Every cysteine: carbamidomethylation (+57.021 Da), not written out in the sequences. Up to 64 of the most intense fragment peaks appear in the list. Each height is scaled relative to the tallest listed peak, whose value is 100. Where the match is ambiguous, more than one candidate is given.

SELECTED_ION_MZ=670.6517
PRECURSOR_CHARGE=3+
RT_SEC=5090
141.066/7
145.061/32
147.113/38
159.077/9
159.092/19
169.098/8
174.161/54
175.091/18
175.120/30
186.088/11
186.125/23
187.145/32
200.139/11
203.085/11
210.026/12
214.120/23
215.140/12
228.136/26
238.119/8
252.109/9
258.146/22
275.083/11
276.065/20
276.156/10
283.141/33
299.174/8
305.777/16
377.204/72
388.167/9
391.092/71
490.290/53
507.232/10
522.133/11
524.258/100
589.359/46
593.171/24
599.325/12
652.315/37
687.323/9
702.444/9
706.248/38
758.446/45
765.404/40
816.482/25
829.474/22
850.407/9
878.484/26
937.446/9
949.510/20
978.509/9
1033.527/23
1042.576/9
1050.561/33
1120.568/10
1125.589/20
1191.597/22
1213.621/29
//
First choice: AMCDDIIASGCNLVITEK (0.99)
Molecular formula: C82H140N22O30S3
Error: +3.2 ppm
Share of listed intensity explained: 37%
Bond coverage: 13 of 17
Residues whose order the peaks leave open: A1-M2, C3-D5, G10-C11
Assignments: 147.113 y1; 175.091 a2; 203.085 b2; 258.146 y2-H2O; 276.156 y2; 377.204 y3; 388.167 int CNL; 391.092 int CDD; 490.290 y4; 522.133 int MCDD; 589.359 y5; 593.171 b5; 702.444 y6; 706.248 b6; 816.482 y7; 1033.527 y9; 1120.568 y10; 1191.597 y11

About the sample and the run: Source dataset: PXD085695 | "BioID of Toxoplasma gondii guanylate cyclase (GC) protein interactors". The material is from Toxoplasma gondii RH. Experimental condition: strain: RH; material: tachyzoites (purified from human foreskin fibroblasts); treatment: biotin 160 µM; time: 18 h; medium: D10 medium on human foreskin fibroblasts; extract: streptavidin pull-down of biotinylated proteins, on-bead trypsin digest. Proteolysis: trypsin. Tandem mass spectra were obtained on Q Exactive.